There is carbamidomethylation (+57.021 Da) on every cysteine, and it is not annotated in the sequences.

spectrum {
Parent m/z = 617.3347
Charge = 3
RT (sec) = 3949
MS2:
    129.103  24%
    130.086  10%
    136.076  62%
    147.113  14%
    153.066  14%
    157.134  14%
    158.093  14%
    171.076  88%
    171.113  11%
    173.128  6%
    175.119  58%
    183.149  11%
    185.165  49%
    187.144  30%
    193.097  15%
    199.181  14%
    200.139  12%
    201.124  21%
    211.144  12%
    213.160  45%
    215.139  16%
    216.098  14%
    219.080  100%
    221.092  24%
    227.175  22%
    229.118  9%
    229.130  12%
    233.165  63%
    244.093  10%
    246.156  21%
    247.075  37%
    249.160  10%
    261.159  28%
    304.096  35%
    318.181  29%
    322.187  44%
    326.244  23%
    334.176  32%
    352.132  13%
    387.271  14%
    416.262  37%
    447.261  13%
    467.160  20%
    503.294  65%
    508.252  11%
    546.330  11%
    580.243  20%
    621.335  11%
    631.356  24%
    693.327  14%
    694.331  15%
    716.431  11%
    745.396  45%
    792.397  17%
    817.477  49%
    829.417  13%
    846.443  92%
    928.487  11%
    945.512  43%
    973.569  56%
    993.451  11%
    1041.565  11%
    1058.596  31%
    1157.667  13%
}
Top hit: DMGYLLVLVTNQSGIAR
Certainty: 0.99
Competing matches: n/a
Mods: none | Formula: C81H136N22O25S | Calculated monoisotopic mass: 1848.9768 Da | Error: +3.0 ppm | Explained intensity: 63% | Cleavages seen: 14 of 16 | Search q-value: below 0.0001 | Measured neutral mass: 1848.982 Da
Annotation:
136.076,immonium Y
158.093,y1-NH3
171.113,int GI
173.128,int VT-CO
175.119,y1
185.165,int LV-CO
193.097,int GY-CO
199.181,int LL-CO
201.124,int VT
213.160,int LV
216.098,int TN
219.080,a2
221.092,int GY
227.175,int LL
229.130,y2-NH3
246.156,y2
247.075,b2
304.096,b3
326.244,int LLV
334.176,int GYL
352.132,int MGY
416.262,y4
447.261,int GYLL
467.160,b4
503.294,y5
580.243,b5
631.356,y6
693.327,b6
745.396,y7
792.397,b7
829.417,y8-NH3
846.443,y8
928.487,y9-NH3
945.512,y9
1041.565,y10-NH3
1058.596,y10
1157.667,y11

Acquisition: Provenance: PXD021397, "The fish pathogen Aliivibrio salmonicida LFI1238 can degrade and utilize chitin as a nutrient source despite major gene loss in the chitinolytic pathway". Sample source (organism): Aliivibrio salmonicida LFI1238. The sample: strain: LFI1238; medium: minimal medium with 1% beta-chitin as sole carbon source; time: mid-exponential phase. Cleavage enzyme: trypsin. Instrument = Q Exactive; fragmentation = HCD.